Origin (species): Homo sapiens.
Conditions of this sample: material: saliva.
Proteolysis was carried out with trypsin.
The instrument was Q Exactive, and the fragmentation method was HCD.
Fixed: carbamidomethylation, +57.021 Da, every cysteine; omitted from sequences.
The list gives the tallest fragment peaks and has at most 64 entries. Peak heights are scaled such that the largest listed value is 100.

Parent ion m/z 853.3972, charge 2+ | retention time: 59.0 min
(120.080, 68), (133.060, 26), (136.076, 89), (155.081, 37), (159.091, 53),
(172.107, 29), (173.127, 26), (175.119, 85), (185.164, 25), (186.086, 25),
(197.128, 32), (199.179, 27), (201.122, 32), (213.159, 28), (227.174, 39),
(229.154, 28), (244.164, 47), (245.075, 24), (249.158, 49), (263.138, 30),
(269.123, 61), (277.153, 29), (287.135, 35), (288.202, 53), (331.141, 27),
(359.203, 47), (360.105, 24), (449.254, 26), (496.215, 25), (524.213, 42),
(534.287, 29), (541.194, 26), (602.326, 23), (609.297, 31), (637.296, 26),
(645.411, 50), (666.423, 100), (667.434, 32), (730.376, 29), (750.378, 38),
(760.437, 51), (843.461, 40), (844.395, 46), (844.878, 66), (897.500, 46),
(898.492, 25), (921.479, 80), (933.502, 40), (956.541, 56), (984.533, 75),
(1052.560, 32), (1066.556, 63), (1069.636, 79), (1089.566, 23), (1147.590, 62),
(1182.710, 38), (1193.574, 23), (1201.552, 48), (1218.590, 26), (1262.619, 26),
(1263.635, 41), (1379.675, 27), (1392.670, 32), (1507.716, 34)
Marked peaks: 175.12 y1, 288.20 y2, 645.41 y5, 760.44 y6, 897.50 y7, 449.25 y7++, 984.53 y8, 1147.59 y9, 1262.62 y10, 541.19 b5-H2O, 172.11 a2, 287.14 a3, 844.40 precursor-H2O++, 844.88 precursor-NH3++, 360.11 internal DED, 136.08 immonium Y
Putative peptide: QADEDYSHDLMLLR
Probability: 99%
Modifications: none
Elemental formula: C72H112N20O26S
Theoretical neutral mass: 1704.7777 Da
Precursor mass error: +1.2 ppm
Matched intensity: 30%
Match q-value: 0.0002
Source protein: Kallikrein-1 (KLK1, P06870)
Organism: Homo sapiens
Observed mass: 1704.780 Da
Residues the ladder does not order: Q1-E4, L10-L12